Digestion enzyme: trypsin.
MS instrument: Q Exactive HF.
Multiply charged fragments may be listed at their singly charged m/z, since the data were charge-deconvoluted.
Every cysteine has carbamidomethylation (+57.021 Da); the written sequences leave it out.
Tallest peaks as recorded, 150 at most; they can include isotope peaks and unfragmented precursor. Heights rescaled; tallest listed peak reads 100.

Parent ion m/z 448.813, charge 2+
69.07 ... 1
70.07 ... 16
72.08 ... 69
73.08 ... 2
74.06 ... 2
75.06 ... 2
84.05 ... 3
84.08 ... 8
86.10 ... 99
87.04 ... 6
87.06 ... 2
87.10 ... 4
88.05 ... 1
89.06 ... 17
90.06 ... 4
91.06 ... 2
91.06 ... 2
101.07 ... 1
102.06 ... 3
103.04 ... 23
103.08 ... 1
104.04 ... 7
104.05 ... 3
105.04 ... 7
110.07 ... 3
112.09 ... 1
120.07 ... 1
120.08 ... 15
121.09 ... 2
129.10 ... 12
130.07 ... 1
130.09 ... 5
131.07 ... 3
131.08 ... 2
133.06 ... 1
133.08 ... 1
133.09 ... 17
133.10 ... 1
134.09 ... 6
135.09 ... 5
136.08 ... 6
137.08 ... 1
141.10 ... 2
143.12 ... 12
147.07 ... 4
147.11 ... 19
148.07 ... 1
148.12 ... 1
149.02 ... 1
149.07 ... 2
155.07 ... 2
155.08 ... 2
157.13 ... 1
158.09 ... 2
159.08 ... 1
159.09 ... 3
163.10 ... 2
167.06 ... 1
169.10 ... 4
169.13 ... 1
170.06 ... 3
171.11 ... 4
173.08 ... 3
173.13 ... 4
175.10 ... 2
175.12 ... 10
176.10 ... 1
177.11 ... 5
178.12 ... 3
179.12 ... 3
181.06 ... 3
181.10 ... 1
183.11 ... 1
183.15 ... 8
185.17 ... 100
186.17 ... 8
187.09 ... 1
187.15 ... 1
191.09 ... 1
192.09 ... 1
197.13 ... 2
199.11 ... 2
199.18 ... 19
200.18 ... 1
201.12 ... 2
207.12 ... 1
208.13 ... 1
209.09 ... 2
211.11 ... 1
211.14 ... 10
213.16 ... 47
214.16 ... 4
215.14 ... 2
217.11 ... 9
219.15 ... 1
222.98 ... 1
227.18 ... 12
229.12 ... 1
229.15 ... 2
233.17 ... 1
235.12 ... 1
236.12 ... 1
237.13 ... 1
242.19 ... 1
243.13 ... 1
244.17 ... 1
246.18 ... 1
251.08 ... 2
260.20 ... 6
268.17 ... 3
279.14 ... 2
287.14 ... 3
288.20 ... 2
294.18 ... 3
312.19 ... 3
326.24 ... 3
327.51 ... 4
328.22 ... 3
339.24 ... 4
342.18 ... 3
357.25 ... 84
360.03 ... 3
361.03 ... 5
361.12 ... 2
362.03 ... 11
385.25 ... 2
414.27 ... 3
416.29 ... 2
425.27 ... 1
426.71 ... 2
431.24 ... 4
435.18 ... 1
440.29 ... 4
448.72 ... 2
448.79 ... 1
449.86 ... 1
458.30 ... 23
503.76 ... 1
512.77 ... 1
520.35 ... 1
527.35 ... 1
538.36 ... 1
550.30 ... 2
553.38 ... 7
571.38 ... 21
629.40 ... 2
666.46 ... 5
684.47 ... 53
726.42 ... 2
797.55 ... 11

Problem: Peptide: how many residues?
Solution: The peptide is 8 residues long.

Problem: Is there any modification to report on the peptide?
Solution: None.

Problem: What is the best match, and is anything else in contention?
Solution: VLILTPLK [99%]

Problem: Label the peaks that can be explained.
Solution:
y1 147.11
y2 260.20
y3 357.25
y4 458.30
y5 571.38
y6 684.47
y7 797.55
b2 213.16
b3 326.24
y1-H2O 129.10
y1-NH3 130.09
y2-H2O 242.19
y3-H2O 339.24
y4-H2O 440.29
y5-H2O 553.38
y6-H2O 666.46
a2 185.17
internal TP-CO 171.11
internal TP-H2O 181.10
internal PL-CO 183.15
internal LT-CO 187.15
internal LT-H2O 197.13
internal TP 199.11
internal LI-CO 199.18
internal PL 211.14
internal LT 215.14
internal LI 227.18
internal LTP-H2O 294.18
internal LTP 312.19
internal ILT 328.22
internal ILTP 425.27
imm(P) 70.07
imm(V) 72.08
imm(T) 74.06
imm(K-NH3) 84.08
imm(L/I) 86.10
imm(V) iso1 73.08
imm(L/I) iso1 87.10
y1 iso1 148.12
a2 iso1 186.17
internal LI-CO iso1 200.18
b2 iso1 214.16

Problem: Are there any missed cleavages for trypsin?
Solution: Missed cleavages: none.

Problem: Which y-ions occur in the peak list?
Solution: y1, y2, y3, y4, y5, y6 and y7.